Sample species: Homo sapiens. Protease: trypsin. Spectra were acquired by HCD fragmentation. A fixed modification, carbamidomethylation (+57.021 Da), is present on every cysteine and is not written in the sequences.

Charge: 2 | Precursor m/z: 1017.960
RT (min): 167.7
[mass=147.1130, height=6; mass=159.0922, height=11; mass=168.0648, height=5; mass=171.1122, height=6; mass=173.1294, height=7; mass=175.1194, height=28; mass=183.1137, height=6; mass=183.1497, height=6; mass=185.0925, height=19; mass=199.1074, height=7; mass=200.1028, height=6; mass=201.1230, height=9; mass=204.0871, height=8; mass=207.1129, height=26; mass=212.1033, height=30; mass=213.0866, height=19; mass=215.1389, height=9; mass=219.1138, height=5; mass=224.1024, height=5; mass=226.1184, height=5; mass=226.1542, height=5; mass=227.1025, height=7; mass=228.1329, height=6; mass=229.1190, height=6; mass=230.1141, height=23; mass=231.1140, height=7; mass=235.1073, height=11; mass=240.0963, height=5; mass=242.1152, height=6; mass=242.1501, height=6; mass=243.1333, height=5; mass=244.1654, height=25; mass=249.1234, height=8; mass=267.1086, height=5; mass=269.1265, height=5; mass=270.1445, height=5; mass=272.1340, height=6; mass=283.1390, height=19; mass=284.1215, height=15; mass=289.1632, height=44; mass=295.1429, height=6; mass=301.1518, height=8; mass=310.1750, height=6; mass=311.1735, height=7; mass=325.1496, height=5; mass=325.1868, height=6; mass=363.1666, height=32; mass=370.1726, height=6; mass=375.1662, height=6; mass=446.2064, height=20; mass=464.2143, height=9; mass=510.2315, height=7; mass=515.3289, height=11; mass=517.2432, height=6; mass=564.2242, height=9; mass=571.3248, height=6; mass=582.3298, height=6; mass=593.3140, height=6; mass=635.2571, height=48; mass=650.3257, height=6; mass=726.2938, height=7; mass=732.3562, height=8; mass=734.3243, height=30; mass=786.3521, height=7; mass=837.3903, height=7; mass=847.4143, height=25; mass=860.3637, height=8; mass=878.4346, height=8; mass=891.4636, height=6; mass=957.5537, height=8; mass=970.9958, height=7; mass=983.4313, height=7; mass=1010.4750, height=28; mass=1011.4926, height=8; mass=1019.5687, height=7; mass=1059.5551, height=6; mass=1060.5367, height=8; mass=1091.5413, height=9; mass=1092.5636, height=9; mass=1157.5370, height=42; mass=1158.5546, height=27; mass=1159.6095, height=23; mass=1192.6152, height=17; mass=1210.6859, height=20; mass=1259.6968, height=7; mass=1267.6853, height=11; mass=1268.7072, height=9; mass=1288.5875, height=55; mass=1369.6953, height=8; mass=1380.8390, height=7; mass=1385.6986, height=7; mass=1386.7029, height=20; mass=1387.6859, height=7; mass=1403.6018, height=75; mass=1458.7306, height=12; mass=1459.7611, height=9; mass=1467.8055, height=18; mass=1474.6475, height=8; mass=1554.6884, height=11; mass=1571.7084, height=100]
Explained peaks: [(175.1194, "y1"), (289.1632, "y2"), (564.2242, "y4"), (635.2571, "y5"), (734.3243, "y6"), (847.4143, "y7"), (1010.4750, "y8"), (1157.5370, "y9"), (1288.5875, "y10"), (1403.6018, "y11"), (1474.6475, "y12"), (1571.7084, "y13"), (786.3521, "y13²⁺"), (235.1073, "b2"), (363.1666, "b3"), (464.2143, "b4"), (272.1340, "y2-NH3"), (1554.6884, "y13-NH3"), (446.2064, "b4-H2O"), (860.3637, "b8-H2O"), (207.1129, "a2"), (171.1122, "internal VA"), (199.1074, "internal TP"), (200.1028, "internal AQ"), (212.1033, "internal QT-H2O"), (230.1141, "internal QT"), (270.1445, "internal TPA"), (283.1390, "internal AQT-H2O"), (301.1518, "internal AQT")]
Peptide candidates: {"YAQTPAN(deam)MFYIVACDNR": "secure"}
Modifications: deamidation on N7
Theoretical neutral mass: 2033.8975 Da
Taxon: Homo sapiens
Precursor neutral mass: 2033.905 Da
Order not shown by the fragments: Y1-A2, C14-D15